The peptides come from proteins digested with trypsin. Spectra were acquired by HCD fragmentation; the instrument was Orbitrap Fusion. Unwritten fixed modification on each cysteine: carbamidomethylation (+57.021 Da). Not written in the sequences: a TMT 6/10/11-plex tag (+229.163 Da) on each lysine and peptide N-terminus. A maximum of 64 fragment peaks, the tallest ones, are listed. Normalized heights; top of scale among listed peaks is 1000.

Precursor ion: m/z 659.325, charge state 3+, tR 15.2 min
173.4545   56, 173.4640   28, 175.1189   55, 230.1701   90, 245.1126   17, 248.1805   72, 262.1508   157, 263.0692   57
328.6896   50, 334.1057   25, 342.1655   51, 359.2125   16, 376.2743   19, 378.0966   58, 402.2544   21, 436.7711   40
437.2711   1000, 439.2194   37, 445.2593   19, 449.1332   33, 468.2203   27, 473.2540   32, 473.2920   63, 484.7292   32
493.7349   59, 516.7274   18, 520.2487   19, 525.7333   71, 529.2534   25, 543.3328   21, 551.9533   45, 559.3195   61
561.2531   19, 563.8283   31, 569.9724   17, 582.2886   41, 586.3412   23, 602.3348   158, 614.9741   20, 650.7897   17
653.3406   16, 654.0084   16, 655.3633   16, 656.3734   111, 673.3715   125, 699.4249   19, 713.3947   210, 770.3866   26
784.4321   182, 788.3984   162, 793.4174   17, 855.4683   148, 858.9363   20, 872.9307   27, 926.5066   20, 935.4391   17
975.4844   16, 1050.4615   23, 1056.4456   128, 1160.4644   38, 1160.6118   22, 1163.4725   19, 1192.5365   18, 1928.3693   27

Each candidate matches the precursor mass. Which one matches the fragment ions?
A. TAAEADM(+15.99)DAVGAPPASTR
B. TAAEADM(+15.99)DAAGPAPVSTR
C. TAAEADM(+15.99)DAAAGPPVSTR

C

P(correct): 99%
Fragment matches: [(175.1189, "y1"), (230.1701, "intact tag"), (328.6896, "y6^2"), (334.1057, "internal ADM(+15.99)"), (378.0966, "internal DM(+15.99)D"), (402.2544, "b2"), (449.1332, "internal ADM(+15.99)D"), (473.2920, "b3"), (559.3195, "y5"), (602.3348, "b4"), (655.3633, "b5-H2O"), (656.3734, "y6"), (673.3715, "b5"), (713.3947, "y7"), (770.3866, "b6-H2O"), (784.4321, "y8"), (788.3984, "b6"), (855.4683, "y9"), (926.5066, "y10"), (935.4391, "b7"), (1050.4615, "b8"), (1192.5365, "b10")]